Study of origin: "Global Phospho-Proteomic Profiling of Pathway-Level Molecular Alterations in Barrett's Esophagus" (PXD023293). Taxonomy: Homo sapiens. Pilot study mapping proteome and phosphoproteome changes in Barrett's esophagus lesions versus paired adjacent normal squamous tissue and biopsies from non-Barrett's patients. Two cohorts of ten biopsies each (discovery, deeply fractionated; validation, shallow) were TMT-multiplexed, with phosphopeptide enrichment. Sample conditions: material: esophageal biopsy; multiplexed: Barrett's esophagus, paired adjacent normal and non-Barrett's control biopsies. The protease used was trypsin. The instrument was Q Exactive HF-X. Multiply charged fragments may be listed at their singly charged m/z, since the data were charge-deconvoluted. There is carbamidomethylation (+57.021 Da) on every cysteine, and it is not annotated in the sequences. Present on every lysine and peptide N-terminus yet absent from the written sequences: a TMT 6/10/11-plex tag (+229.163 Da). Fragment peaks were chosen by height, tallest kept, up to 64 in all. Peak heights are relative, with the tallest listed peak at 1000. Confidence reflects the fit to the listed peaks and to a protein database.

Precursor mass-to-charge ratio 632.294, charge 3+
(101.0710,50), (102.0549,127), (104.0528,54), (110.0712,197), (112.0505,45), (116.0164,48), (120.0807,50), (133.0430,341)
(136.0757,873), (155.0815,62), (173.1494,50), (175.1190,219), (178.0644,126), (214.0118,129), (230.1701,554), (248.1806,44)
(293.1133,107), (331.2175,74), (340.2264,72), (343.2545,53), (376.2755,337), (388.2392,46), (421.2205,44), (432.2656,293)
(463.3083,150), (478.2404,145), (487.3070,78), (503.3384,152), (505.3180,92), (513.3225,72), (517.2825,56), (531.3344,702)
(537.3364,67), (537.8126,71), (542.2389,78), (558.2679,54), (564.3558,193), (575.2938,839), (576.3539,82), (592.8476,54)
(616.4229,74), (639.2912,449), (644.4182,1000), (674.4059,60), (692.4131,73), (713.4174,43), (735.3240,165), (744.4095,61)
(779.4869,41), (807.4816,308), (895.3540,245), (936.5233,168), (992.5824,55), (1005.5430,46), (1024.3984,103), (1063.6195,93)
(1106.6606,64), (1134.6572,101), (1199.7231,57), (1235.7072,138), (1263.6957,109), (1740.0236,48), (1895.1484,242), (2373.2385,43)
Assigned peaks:
  175.1190 y1 +R
  542.2389 y4 +GYM(+15.99)
  639.2912 y5 +P
  331.2175 b1 +T
  432.2656 b2 +T
  531.3344 b3 +V
  644.4182 b4 +L
  807.4816 b5 +Y
  936.5233 b6 +E
  421.2205 y3-CH4SO
  478.2404 y4-CH4SO
  575.2938 y5-CH4SO
  735.3240 y6-CH4SO
  895.3540 y7-CH4SO
  1024.3984 y8-CH4SO
  513.3225 b3-H2O
  503.3384 a3
  616.4229 a4
  779.4869 a5
  155.0815 internal PG
  293.1133 internal YE
  102.0549 immonium E
  104.0528 immonium M
  133.0430 immonium C(cam)
  136.0757 immonium Y
  230.1701 tag ion
Best candidate: TTVLYECCPGYM(+15.99)R
Confidence: 0.99
Modified residues: oxidation on M12
Calculated monoisotopic mass: 1893.8626 Da
Bonds covered: 9 of 12
From protein: Periostin (POSTN, Q15063)
Neutral mass: 1893.860 Da
Residues whose order the peaks leave open: G10-M12